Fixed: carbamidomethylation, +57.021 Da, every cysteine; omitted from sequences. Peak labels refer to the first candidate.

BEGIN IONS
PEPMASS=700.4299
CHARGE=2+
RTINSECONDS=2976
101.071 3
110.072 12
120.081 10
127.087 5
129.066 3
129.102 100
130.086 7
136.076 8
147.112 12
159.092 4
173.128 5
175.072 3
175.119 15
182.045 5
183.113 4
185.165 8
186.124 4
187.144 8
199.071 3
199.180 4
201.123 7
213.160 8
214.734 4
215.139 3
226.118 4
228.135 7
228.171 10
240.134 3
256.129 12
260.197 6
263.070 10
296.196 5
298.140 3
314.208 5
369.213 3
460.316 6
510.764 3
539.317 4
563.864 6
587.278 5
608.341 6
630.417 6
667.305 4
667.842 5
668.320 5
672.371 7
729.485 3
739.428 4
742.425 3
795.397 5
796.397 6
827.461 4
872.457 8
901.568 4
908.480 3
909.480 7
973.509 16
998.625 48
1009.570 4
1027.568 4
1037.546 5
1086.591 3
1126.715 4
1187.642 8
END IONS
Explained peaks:
147.112  y1
260.197  y2
460.316  y4
630.417  y6
729.485  y7
901.568  y9
998.625  y10
1126.715  y11
563.864  y11++
175.072  b2
827.461  b9
1027.568  b11
129.102  y1-H2O
130.086  y1-NH3
256.129  b3-H2O
1009.570  b11-H2O
228.135  int AVG
369.213  int PTAV
539.317  int PTAVGI
Putative peptide: SSVKPTAVGISLIK
P(correct): 99%
Close rivals: n/a
Monoisotopic mass: 1398.8446 Da; Error: +0.5 ppm; Share of listed intensity explained: 48%; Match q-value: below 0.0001; Taxon: Dreissena polymorpha; Order taken from the database: T6-A7
Likely also present: IVTITGNPTNITR/2 at m/z 700.40, with y1 175.119, b2 213.160, b3 314.208, y8 872.457, y9 973.509, y10 1086.591, y11 1187.642

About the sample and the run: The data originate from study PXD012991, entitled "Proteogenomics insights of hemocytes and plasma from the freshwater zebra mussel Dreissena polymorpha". organism=Dreissena polymorpha. Protease for the digest: trypsin. Recorded on Q Exactive.